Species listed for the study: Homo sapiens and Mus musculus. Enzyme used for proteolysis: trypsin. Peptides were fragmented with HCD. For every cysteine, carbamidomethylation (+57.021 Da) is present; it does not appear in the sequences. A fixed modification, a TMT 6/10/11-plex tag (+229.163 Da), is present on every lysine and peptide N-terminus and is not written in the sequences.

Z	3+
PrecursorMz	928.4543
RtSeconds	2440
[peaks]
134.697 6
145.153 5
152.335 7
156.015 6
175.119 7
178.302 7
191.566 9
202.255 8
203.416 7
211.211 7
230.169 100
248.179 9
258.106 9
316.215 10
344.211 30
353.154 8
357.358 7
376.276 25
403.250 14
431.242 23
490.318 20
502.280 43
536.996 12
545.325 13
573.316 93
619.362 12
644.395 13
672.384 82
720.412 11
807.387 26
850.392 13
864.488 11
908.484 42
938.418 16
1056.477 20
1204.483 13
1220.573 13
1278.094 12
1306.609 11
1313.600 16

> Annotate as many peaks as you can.
376.276 is y1 +K, 490.318 is y2 +N, 619.362 is y3 +E, 720.412 is y4 +T, 908.484 is y6 +TS, 850.392 is y12^2, 1056.477 is y16^2, 1220.573 is y20^2, 344.211 is b1 +N, 431.242 is b2 +S, 502.280 is b3 +A, 573.316 is b4 +A, 672.384 is b5 +V, 807.387 is b13^2, 938.418 is b15^2 +FD, 316.215 is a1, 403.250 is a2, 545.325 is a4, 230.169 is whole tag

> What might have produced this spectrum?
NSAAVPGEEEREDFDTSTENK - 0.99

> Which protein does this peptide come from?
Bromodomain adjacent to zinc finger domain protein 1A (Baz1a, G3UWZ0, Mus musculus), residues 696 to 716.

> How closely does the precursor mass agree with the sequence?
The calculated value is m/z 928.4506, and the resulting error is +4.0 ppm.

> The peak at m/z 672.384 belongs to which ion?
The signal at m/z 672.384 corresponds to b5, namely the first 5 residues (NSAAV), charge 1+.